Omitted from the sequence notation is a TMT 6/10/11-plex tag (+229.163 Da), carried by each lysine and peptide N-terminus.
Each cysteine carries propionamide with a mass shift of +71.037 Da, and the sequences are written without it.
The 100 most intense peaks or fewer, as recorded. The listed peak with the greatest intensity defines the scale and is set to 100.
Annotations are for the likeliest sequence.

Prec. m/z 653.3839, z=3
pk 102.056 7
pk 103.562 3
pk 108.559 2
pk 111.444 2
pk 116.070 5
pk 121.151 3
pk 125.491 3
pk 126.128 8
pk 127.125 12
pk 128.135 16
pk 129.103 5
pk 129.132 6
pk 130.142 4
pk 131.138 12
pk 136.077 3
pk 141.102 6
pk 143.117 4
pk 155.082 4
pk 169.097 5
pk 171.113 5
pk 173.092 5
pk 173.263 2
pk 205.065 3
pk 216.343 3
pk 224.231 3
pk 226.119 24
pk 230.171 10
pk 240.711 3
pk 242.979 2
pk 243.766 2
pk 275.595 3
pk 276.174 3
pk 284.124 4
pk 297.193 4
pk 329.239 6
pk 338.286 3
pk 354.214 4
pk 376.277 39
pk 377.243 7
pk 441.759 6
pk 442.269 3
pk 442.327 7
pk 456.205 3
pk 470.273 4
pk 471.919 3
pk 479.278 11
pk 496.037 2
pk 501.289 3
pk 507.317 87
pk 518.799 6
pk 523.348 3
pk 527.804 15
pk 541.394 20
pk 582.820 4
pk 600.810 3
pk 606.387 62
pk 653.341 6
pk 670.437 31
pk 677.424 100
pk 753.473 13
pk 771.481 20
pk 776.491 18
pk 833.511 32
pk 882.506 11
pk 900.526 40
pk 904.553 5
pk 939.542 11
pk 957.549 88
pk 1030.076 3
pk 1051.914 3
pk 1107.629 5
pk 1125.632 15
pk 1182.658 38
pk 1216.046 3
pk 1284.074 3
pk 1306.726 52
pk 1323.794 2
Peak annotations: 376.277 [y1 +K], 507.317 [y2 +M], 606.387 [y3 +V], 677.424 [y4 +A], 776.491 [y5 +V], 833.511 [y6 +G], 904.553 [y7 +A], 329.239 [b1 +V], 442.327 [b2 +L], 541.394 [b3 +V], 670.437 [b4 +E], 771.481 [b5 +T], 900.526 [b6 +E], 957.549 [b7 +G], 1125.632 [b9 +PA], 1182.658 [b10 +G], 753.473 [b5-H2O], 882.506 [b6-H2O], 939.542 [b7-H2O], 1107.629 [b9-H2O], 141.102 [int(PA-CO)], 143.117 [int(VA-CO)], 155.082 [int(GP)], 169.097 [int(PA)], 171.113 [int(VA)], 226.119 [int(GPA)], 284.124 [int(EGP)], 102.056 [imm. E], 230.171 [tag ion], 126.128 [tag reporter], 127.125 [tag reporter], 128.135 [tag reporter], 129.132 [tag reporter], 130.142 [tag reporter], 131.138 [tag reporter]
Hits:
1) VLVETEGPAGVAVMK (prob. 0.99)
PTMs: only the fixed ones; Molecular formula: C82[13C]8H154N18[15N]2O25S; Calculated monoisotopic mass: 1957.1324 Da; Intensity explained: 79%; From protein: Enoyl-CoA delta isomerase 1, mitochondrial (Eci1, P42125); Position in protein: 34-48; Protein's organism: Mus musculus; Order not fixed by the main ion series: none

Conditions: The sample material stems from Mus musculus. Proteolytic enzyme: trypsin. For these measurements the instrument was LTQ Orbitrap Velos. Multiply charged fragments may be listed at their singly charged m/z, since the data were charge-deconvoluted.